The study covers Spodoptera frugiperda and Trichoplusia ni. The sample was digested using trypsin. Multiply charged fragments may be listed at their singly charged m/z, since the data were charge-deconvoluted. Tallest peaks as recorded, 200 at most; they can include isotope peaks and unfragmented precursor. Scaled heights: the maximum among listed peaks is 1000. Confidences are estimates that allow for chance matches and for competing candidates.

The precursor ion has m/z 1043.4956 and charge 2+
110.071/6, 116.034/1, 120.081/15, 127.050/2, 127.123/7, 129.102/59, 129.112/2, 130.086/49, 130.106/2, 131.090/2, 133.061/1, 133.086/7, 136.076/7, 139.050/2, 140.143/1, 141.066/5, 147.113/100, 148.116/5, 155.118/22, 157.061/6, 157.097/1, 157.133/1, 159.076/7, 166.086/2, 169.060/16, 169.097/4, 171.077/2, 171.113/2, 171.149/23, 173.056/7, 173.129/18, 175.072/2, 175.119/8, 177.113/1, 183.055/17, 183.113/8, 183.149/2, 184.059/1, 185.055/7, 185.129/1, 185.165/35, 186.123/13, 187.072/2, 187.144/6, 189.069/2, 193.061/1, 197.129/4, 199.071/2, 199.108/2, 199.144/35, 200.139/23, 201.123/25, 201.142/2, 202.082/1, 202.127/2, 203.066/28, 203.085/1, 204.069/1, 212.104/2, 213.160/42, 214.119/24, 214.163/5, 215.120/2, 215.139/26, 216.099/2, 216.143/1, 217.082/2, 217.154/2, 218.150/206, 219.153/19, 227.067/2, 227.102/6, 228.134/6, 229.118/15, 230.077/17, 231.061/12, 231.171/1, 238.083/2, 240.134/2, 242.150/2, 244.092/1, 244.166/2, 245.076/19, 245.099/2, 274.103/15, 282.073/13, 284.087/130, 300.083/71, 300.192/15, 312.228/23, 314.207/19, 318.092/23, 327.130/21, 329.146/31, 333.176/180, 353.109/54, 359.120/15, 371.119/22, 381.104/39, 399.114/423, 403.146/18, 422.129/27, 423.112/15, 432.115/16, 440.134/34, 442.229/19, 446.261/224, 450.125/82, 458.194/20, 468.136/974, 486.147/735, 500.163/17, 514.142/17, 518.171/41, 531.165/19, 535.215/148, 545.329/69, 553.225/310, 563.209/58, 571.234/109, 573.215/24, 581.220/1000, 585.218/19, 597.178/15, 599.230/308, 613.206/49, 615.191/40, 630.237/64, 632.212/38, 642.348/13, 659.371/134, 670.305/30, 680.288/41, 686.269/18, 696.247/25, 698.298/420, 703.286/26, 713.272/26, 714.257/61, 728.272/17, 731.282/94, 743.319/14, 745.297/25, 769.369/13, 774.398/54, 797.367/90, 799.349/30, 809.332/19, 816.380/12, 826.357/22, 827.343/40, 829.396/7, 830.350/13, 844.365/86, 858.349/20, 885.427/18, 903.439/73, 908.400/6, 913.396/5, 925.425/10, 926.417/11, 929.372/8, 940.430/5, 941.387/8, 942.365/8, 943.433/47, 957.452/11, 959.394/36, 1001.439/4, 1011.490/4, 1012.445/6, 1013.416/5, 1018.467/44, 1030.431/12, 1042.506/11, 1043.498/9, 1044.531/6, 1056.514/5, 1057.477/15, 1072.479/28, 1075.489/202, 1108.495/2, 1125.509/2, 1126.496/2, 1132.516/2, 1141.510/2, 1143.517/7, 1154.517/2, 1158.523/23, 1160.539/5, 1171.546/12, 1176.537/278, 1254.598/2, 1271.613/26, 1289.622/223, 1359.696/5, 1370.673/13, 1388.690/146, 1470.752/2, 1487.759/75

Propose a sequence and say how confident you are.
- (pyro)-QGDDSIVVITGDEDNVLDAK	0.99

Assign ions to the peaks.
147.11 [y1] | 218.15 [y2] | 333.18 [y3] | 446.26 [y4] | 545.33 [y5] | 659.37 [y6] | 774.40 [y7] | 903.44 [y8] | 1018.47 [y9] | 1075.49 [y10] | 1176.54 [y11] | 1289.62 [y12] | 1388.69 [y13] | 1487.76 [y14] | 169.06 [b2] | 284.09 [b3] | 399.11 [b4] | 486.15 [b5] | 599.23 [b6] | 698.30 [b7] | 797.37 [b8] | 1011.49 [b10] | 129.10 [y1-H2O] | 130.09 [y1-NH3] | 200.14 [y2-H2O] | 201.12 [y2-NH3] | 642.35 [y6-NH3] | 885.43 [y8-H2O] | 1001.44 [y9-NH3] | 1057.48 [y10-H2O] | 1158.52 [y11-H2O] | 1271.61 [y12-H2O] | 1370.67 [y13-H2O] | 381.10 [b4-H2O] | 468.14 [b5-H2O] | 581.22 [b6-H2O] | 680.29 [b7-H2O] | 141.07 [a2] | 371.12 [a4] | 571.23 [a6] | 670.31 [a7] | 769.37 [a8] | 1043.50 [precursor++] | 159.08 [internal-TG] | 171.15 [internal-VV-CO] | 173.06 [internal-GD] | 175.07 [internal-DS-CO] | 185.06 [internal-DS-H2O] | 185.17 [internal-IV-CO] | 186.12 [internal-NV-CO] | 187.07 [internal-DA] | 187.14 [internal-IT-CO] | 197.13 [internal-IT-H2O] | 199.14 [internal-VV] | 202.08 [internal-DN-CO] | 203.07 [internal-DS] | 213.16 [internal-IV] | 214.12 [internal-NV] | 215.14 [internal-IT] | 217.08 [internal-DE-CO] | 227.07 [internal-DE-H2O] | 229.12 [internal-LD] | 230.08 [internal-DN] | 231.06 [internal-DD] | 245.08 [internal-DE] | 274.10 [internal-TGD] | 300.08 [internal-DDS-H2O] | 300.19 [internal-SIV] | 312.23 [internal-IVV] | 314.21 [internal-VIT] | 318.09 [internal-DDS] | 329.15 [internal-DNV] | 359.12 [internal-EDN] | 403.15 [internal-TGDE] | 442.23 [internal-DNVL] | 130.11 [y1-H2O 13C] | 131.09 [y1-NH3 13C] | 148.12 [y1 13C] | 201.14 [y2-H2O 13C] | 202.13 [y2-NH3 13C] | 204.07 [internal-DS 13C] | 214.16 [internal-IV 13C] | 215.12 [internal-NV 13C] | 216.14 [internal-IT 13C] | 219.15 [y2 13C]

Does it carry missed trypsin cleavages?
There are none.